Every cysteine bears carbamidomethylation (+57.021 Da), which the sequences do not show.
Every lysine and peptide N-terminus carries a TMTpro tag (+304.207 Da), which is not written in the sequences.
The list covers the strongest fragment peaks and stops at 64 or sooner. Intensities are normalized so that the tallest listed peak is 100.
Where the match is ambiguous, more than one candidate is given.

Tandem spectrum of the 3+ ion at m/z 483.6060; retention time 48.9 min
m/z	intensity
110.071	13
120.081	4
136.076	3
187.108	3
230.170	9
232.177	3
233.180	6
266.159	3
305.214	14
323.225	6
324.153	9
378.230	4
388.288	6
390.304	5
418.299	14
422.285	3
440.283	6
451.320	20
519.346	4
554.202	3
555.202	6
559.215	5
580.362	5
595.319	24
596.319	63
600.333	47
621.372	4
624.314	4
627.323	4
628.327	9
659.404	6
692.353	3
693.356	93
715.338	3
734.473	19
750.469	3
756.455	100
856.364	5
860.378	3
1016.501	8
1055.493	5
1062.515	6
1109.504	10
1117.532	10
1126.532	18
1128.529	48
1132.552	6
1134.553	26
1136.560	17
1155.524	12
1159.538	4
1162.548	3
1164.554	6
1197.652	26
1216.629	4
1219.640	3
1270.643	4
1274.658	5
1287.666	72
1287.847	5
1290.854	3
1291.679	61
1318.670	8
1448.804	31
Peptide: no reliable match

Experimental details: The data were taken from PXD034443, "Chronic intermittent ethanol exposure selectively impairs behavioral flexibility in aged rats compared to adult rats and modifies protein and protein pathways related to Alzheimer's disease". The sample was obtained from Rattus norvegicus. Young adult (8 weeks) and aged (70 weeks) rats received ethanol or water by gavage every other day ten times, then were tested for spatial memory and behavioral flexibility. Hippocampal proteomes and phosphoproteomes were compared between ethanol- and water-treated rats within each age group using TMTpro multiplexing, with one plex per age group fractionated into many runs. Experimental condition: material: hippocampus; time: aged (70 weeks old at start); tmt mix: ethanol gavage and water gavage rats; fraction: 6. The digestion used trypsin. Spectra from Q Exactive HF.